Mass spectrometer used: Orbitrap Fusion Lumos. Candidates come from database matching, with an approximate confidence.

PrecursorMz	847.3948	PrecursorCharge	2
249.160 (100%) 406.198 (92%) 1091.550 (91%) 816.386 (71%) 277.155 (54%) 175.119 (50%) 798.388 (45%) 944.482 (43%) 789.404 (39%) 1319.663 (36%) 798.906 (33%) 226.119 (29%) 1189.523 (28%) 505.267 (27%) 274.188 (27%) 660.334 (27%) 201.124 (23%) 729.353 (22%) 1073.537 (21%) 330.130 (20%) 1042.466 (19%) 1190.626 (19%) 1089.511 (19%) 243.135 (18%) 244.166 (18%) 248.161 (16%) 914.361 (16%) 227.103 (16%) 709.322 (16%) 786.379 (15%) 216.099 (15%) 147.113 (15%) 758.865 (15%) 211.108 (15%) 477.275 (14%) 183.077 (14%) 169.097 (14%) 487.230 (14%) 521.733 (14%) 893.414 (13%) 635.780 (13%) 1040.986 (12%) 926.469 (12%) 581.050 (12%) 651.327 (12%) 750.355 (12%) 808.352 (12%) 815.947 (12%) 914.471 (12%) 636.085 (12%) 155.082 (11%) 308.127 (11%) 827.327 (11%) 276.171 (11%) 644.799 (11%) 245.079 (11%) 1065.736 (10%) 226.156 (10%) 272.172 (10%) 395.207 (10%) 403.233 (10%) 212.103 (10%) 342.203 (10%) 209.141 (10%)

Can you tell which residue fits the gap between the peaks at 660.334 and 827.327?
With a residue mass of 166.998, serine (S) with phosphorylation matches the gap of 166.993.

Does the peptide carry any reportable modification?
Yes (phosphorylation on S8).

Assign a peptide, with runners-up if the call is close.
YIEVFKSS(+79.97)QEEVR
P(correct): 98%

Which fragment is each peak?
y1+ at 175.119 | internal IE at 243.135 | a2+ at 249.160 | y2+ at 274.188 | internal FK at 276.171 | b2+ at 277.155 | internal IEV at 342.203 | y3+ at 403.233 | b3+ at 406.198 | a4+ at 477.275 | b4+ at 505.267 | y8++ at 521.733 | y10++ at 644.799 | y5+ at 660.334 | y11++ at 709.322 | y6-H3PO4+ at 729.353 | y7-H3PO4+ at 816.386 | y6+ at 827.327 | y7+ at 914.361 | y8-H3PO4+ at 944.482 | y8+ at 1042.466 | y9-H3PO4+ at 1091.550 | y9+ at 1189.523 | y10-H3PO4+ at 1190.626 | y11-H3PO4+ at 1319.663

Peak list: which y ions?
y1, y2, y3, y5, y6, y7, y8, y9, y10 and y11.

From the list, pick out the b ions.
b2, b3 and b4.

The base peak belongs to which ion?
mz=249.160; ion=a2+; description=the first 2 residues (YI), charge 1+, minus CO

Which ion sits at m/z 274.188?
m/z 274.188 represents y2+, namely the last 2 residues (VR), charge 1+.